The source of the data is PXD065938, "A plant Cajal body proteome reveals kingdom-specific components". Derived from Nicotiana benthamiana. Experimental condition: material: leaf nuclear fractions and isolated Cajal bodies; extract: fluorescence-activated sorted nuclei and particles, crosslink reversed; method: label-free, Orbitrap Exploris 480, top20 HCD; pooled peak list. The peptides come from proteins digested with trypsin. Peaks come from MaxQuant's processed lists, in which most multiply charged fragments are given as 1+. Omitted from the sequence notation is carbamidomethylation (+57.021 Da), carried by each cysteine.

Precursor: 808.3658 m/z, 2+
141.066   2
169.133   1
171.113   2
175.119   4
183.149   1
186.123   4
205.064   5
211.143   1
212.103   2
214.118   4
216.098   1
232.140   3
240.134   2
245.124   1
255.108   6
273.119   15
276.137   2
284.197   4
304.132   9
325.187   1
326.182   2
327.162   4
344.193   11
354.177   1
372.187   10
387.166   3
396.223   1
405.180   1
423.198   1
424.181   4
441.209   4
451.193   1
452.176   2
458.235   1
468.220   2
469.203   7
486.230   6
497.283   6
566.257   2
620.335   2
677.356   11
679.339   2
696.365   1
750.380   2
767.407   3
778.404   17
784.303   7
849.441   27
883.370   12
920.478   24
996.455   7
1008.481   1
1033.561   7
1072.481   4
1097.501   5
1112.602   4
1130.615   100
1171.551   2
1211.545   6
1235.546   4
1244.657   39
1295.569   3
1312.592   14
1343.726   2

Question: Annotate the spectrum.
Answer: y1 = 175.12, y2 = 232.14, y6 = 784.30, y7 = 883.37, y8 = 996.46, y9 = 1097.50, y10 = 1211.55, y11 = 1312.59, b2 = 205.06, b3 = 304.13, b4 = 405.18, y11-NH3 = 1295.57, b2-CH4SO = 141.07, b3-CH4SO = 240.13, b4-H2O = 387.17, a3 = 276.14

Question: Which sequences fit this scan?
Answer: M[+15.9949]GVTNTIVCNYDGR (prob. 99%)

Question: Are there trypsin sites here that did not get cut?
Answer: There are none.

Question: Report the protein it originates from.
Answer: 25S rRNA (Cytosine-C(5))-methyltransferase nop2-like (LOC104212585, A0A1U7VD14, Nicotiana sylvestris), residues 356 to 369; the same sequence is also encoded elsewhere (other genes: 2).